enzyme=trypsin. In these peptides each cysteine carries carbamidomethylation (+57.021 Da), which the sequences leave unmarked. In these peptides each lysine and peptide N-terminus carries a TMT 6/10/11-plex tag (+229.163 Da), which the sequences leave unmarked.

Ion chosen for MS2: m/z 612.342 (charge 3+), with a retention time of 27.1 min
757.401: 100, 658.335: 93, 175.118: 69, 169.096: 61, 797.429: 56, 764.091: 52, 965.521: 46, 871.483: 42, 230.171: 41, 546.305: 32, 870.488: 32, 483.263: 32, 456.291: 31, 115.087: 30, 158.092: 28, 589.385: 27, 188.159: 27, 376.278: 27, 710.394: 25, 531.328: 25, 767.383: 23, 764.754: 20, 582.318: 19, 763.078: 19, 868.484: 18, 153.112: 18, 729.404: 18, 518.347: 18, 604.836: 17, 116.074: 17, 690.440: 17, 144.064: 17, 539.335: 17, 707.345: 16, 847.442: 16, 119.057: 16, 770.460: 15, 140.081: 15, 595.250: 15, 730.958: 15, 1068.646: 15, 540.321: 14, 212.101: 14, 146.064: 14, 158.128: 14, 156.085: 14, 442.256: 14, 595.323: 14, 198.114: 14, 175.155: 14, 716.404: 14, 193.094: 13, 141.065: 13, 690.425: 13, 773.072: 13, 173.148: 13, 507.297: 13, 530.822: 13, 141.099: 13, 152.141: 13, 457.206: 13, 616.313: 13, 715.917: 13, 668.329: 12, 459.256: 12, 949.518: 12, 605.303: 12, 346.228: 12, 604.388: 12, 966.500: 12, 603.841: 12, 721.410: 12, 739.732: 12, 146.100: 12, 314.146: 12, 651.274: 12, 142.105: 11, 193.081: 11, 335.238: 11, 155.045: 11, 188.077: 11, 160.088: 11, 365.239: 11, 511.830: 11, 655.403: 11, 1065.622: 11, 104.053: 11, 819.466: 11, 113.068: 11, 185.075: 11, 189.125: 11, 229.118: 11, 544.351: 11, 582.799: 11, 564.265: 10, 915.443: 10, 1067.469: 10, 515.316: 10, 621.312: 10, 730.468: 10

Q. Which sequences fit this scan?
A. AQGGDVIPASGNYK, 99%

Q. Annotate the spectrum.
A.
230.171 cleaved tag
376.278 y1
483.263 y7++
539.335 y2
658.335 b5
710.394 y4
729.404 a6
757.401 b6
797.429 y5
868.484 y6
870.488 b7
949.518 b8-H2O
965.521 y7

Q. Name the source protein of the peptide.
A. SAP domain-containing protein (HaLaN_21314, A0A699ZLK1, Haematococcus lacustris), residues 28 to 41.